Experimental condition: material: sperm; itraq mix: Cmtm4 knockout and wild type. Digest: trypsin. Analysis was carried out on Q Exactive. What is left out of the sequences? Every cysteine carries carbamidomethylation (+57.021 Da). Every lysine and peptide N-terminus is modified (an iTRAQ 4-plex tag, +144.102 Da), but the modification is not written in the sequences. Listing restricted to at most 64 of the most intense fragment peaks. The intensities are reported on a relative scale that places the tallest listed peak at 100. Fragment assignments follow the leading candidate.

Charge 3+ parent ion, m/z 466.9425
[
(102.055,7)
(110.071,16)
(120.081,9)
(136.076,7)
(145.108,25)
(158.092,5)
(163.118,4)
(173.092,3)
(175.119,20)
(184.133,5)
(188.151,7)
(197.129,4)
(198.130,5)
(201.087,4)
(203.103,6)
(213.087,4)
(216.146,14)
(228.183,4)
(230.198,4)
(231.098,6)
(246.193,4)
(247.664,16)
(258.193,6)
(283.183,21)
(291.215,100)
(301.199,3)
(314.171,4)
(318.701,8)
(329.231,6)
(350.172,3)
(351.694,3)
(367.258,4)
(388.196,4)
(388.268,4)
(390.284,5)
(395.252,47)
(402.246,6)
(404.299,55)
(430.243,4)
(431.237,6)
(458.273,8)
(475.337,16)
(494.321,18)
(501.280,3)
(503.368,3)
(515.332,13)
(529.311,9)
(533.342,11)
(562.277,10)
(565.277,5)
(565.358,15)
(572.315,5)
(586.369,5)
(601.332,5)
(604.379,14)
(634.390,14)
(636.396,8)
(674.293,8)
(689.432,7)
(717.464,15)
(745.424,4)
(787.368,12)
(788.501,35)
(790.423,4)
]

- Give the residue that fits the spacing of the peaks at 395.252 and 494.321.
  It works out to 99.069, which fits valine (V) (residue mass 99.068).

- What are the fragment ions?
  102.06 imm E
110.07 imm H
145.11 tag ion
173.09 internal AE-CO
198.13 b2^2+
201.09 internal AE
203.10 internal ET-CO
213.09 internal ET-H2O
230.20 a1
231.10 internal ET
247.66 b3^2+
258.19 b1
283.18 b4^2+
291.22 y1
318.70 b5^2+
367.26 a2
395.25 b2
404.30 y2
494.32 b3
515.33 y3-H2O
533.34 y3
565.36 b4
634.39 y4
636.40 b5
745.42 y5-H2O

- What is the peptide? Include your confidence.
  {"LHVAAETEIK": "high"}

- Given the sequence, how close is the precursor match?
  m/z (calc) = 466.9447; error = -4.7 ppm.

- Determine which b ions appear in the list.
  b1, b2, b3, b4 and b5.

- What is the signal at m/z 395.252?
  Peak at m/z 395.252, assigned b2: the first 2 residues (LH), charge 1+.